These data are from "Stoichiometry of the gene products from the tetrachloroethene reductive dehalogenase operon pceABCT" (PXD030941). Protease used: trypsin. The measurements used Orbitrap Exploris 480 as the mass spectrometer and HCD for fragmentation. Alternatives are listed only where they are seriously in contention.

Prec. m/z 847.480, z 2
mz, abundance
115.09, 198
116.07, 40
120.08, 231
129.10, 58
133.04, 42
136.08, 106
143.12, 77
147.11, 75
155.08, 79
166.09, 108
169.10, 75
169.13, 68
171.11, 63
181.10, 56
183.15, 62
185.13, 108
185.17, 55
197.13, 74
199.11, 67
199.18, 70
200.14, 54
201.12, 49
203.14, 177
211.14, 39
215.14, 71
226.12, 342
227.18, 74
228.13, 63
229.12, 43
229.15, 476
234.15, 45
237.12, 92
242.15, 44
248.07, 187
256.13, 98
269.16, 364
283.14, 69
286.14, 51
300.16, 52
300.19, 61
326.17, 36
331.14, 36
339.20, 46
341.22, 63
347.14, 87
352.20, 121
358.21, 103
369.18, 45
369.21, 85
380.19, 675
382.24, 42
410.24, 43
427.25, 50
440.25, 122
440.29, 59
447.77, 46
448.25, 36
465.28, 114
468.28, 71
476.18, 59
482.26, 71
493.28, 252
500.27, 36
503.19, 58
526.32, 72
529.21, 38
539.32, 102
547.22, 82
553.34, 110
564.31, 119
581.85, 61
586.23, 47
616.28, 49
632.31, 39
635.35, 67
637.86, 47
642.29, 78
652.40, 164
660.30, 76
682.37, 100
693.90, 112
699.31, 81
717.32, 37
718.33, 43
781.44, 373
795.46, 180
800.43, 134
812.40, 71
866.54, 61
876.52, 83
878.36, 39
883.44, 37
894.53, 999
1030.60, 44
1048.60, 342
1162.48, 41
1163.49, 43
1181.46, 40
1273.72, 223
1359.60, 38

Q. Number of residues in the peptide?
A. The peptide is 17 residues long.

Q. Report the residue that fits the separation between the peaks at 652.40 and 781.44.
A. Between the peaks lies a gap of 129.04, matching glutamate (E), for which the residue mass is 129.04.

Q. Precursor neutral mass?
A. Result 1692.945 Da; calc: (m/z − 1.00728) × 2.

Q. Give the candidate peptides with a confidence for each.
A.
#1 VPTGIAIELPGPQIAAF: 99%

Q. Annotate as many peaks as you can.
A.
b9 894.53
internal-PGPQ 380.19
b8 781.44
b11 1048.60
internal-PGPQI 493.28
F immonium 120.08
b13 1273.72
b7 652.40
y8 800.43
internal-PTGIA 440.25
internal-PGPQIA 564.31
internal-PTGIAI 553.34
y1 166.09
b6 539.32
internal-PTG 256.13
y2 237.12
internal-PTGI 369.21
b9-H2O 876.52
b2 197.13
b5 468.28
internal-GPQ 283.14
a2 169.13
a9 866.54
a5 440.29
internal-IAIE 427.25
internal-PQI 339.20
b11-H2O 1030.60
internal-GIA 242.15
internal-PQIA 410.24

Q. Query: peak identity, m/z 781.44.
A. The ion b8 accounts for m/z 781.44: the first 8 residues (VPTGIAIE), charge 1+.